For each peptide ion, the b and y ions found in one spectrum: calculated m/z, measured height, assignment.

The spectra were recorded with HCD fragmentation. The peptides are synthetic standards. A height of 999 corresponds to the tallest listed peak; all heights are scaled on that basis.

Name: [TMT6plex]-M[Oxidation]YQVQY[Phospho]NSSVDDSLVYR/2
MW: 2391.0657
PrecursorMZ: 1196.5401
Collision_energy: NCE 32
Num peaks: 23
175.119 340 y(1)
338.182 260 y(2)
377.206 260 b(1)
437.251 130 y(3)
540.269 150 b(2)
550.335 80 y(4)
637.367 999 y(5)
668.328 200 b(3)
752.394 599 y(6)
767.396 150 b(4)
867.421 130 y(7)
895.455 100 b(5)
966.489 60 y(8)
1053.521 90 y(9)
1140.553 110 y(10)
1252.527 30 b(7)
1254.596 90 y(11)
1339.559 10 b(8)
1497.626 90 y(12)
1625.684 30 y(13)
1640.687 40 b(11)
1724.753 80 y(14)
1755.714 50 b(12)

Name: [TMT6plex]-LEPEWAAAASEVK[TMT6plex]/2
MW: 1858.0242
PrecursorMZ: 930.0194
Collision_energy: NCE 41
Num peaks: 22
343.254 689 b(1)
376.276 609 y(1)
472.297 999 b(2)
475.344 310 y(2)
569.350 50 b(3)
604.387 110 y(3)
691.419 200 y(4)
698.392 330 b(4)
762.456 150 y(5)
833.493 130 y(6)
884.472 150 b(5)
904.530 140 y(7)
955.509 150 b(6)
975.567 90 y(8)
1026.546 110 b(7)
1097.583 70 b(8)
1161.646 40 y(9)
1168.620 30 b(9)
1255.652 20 b(10)
1290.689 10 y(10)
1384.695 20 b(11)
1387.742 50 y(11)

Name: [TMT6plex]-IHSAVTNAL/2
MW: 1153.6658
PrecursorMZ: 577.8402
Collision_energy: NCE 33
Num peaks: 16
132.102 114 y(1)
203.139 216 y(2)
317.182 57 y(3)
319.695 999 b(4)++
343.254 182 b(1)
369.229 715 b(5)++
419.753 397 b(6)++
476.774 863 b(7)++
480.313 307 b(2)
512.293 726 b(8)++
567.345 250 b(3)
638.382 693 b(4)
737.451 670 b(5)
838.498 182 b(6)
952.541 148 b(7)
1023.578 45 b(8)

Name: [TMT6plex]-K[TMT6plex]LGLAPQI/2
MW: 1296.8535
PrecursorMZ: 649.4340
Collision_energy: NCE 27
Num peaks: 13
260.160 30 y(2)
357.213 999 y(3)
428.250 110 y(4)
435.812 160 b(4)++
471.331 759 b(5)++
519.857 110 b(6)++
583.887 929 b(7)++
587.428 70 b(1)
700.512 30 b(2)
711.440 20 y(7)
757.534 20 b(3)
870.618 150 b(4)
941.655 769 b(5)

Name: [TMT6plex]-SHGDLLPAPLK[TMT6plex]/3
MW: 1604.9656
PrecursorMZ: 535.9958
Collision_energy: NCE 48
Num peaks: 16
227.634 260 b(2)++
256.145 120 b(3)++
293.710 100 y(3)++
313.658 999 b(4)++
317.202 110 b(1)
370.200 50 b(5)++
376.276 480 y(1)
454.261 70 b(2)
489.360 270 y(2)
511.283 40 b(3)
586.413 320 y(3)
626.310 619 b(4)
657.450 60 y(4)
739.394 80 b(5)
754.502 40 y(5)
852.478 10 b(6)